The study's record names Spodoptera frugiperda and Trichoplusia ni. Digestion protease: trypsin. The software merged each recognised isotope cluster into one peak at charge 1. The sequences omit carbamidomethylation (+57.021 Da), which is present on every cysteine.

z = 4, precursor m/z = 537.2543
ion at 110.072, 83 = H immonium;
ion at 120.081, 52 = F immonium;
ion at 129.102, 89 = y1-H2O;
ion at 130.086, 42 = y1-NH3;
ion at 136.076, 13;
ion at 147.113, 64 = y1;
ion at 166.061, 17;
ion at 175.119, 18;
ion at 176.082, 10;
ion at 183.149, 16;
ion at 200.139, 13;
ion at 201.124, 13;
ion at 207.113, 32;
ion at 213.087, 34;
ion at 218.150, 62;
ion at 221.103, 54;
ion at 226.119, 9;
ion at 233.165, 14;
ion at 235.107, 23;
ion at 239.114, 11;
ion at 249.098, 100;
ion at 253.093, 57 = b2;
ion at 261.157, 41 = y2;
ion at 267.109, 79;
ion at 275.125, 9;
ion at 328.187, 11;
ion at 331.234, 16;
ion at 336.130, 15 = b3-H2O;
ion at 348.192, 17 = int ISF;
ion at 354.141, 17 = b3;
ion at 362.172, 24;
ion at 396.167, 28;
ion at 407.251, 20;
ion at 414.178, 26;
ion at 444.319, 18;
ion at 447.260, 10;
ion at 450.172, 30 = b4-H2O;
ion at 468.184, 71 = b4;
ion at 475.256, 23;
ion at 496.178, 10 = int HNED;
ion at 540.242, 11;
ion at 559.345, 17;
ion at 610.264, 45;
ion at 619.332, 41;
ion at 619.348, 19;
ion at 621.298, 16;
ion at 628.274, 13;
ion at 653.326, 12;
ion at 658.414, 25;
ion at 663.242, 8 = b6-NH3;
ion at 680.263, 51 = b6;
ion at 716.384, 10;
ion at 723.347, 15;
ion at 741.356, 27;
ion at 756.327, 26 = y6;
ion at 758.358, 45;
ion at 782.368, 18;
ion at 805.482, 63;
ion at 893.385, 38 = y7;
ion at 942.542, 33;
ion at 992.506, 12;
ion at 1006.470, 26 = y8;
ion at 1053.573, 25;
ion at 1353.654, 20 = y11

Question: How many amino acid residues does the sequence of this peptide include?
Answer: Length: 18 residues.

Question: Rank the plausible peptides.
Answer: DHTNPDISFILHHNEDNK (very strong, 99%)